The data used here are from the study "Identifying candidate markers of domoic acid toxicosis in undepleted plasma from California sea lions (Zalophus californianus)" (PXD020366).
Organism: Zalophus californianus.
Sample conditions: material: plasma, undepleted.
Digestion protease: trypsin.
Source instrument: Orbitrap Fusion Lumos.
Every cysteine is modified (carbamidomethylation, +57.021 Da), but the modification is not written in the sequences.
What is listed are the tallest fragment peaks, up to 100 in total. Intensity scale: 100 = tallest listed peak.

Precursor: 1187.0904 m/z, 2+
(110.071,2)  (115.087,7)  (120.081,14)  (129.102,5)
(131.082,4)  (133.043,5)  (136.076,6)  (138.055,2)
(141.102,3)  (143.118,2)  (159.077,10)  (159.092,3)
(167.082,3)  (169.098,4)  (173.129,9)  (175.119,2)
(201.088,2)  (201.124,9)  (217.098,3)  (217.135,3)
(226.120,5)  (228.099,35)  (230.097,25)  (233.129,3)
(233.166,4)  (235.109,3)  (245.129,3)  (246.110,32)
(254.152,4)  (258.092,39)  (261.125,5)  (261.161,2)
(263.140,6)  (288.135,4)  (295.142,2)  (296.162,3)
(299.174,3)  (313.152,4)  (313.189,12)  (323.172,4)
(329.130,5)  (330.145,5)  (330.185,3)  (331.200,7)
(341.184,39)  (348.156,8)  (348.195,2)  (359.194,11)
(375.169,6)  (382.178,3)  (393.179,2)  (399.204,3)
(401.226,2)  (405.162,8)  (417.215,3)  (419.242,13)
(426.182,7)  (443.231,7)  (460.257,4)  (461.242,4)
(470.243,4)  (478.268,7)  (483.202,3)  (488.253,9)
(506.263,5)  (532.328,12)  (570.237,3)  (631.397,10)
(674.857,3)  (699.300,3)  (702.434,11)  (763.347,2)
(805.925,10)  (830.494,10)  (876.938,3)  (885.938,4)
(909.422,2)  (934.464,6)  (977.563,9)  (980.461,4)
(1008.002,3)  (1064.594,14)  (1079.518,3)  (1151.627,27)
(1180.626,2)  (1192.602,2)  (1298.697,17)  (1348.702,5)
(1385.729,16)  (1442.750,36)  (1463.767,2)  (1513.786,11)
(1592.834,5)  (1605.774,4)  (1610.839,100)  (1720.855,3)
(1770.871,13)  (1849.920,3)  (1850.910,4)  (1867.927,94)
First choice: SASLFPCPAGSFSSFQAVIRPF
How sure: confident
PTMs: only the fixed ones
Molecular formula: C110H161N27O30S
Organism: Zalophus californianus
Neutral mass: 2372.166 Da
Order not fixed by the main ion series: S1-A2, P21-F22
Assignments:
y2 263.14
y3 419.24
y4 532.33
y5 631.40
y6 702.43
y7 830.49
y8 977.56
y9 1064.59
y10 1151.63
y11 1298.70
y12 1385.73
y13 1442.75
y14 1513.79
y15 1610.84
y15²⁺ 805.93
y16 1770.87
y16²⁺ 885.94
y17 1867.93
y17²⁺ 934.46
y18²⁺ 1008.00
b2 159.08
b3 246.11
b4 359.19
b5 506.26
b7 763.35
y2-H2O 245.13
y15-H2O 1592.83
y16-H2O²⁺ 876.94
y17-H2O 1849.92
y17-NH3 1850.91
b3-H2O 228.10
b4-H2O 341.18
b5-H2O 488.25
a2 131.08
a4 331.20
a5 478.27
internal PA-CO 141.10
internal PA 169.10
internal SL-CO 173.13
internal SL 201.12
internal SF-H2O 217.10
internal PAG 226.12
internal PC-CO 230.10
internal LF-CO 233.17
internal SF 235.11
internal PC 258.09
internal LF 261.16
internal QAV 299.17
internal PAGS 313.15
internal CPA 329.13
internal SLF-H2O 330.19
internal SLF 348.20
internal FPC 405.16
internal PCPA 426.18
internal PCPAG 483.20
internal PCPAGS 570.24
F immonium 120.08
C(cam) immonium 133.04